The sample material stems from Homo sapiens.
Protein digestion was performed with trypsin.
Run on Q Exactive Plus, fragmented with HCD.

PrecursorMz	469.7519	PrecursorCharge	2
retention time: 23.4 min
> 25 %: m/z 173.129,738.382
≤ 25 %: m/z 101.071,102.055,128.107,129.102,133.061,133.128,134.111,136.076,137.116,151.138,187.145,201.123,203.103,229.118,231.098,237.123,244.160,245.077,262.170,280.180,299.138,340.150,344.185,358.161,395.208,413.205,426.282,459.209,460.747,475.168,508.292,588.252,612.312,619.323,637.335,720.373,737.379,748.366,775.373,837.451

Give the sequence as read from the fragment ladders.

The precursor at m/z 469.7519 with charge 2+ has a neutral mass of 937.489 Da.

In the y series, reading runs from the C-terminus and begins at water plus a proton (19.018):
y1 151.138: +132.120 = K(+4.03)
y2 280.180: +129.042 = E
y3 395.208: +115.028 = D
y4 508.292: +113.084 = L/I
y5 637.335: +129.043 = E
y6 738.382: +101.047 = T
y7 837.451: +99.069 = V
Gap between the last y ion and the whole peptide (MH+): 101.05 = T

The peptide TVTEIDEK[+4.0251] is the match, with a theoretical mass of 937.491 Da. The masses do not tell L from I, so that choice is not read from the ladders.

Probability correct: 99%
Labelled peaks: y1 (151.138), y2 (280.180), y3 (395.208), y4 (508.292), y5 (637.335), y6 (738.382), y7 (837.451), b2 (201.123), y1-H2O (133.128), y1-NH3 (134.111), y2-H2O (262.170), y5-H2O (619.323), y6-H2O (720.373), b4-H2O (413.205), a2 (173.129), precursor-H2O 2+ (460.747), int. TE-CO (203.103), int. ID (229.118), int. TE (231.098), int. DE (245.077), int. EID-H2O (340.150), int. EID (358.161), int. TEID (459.209), imm. E (102.055)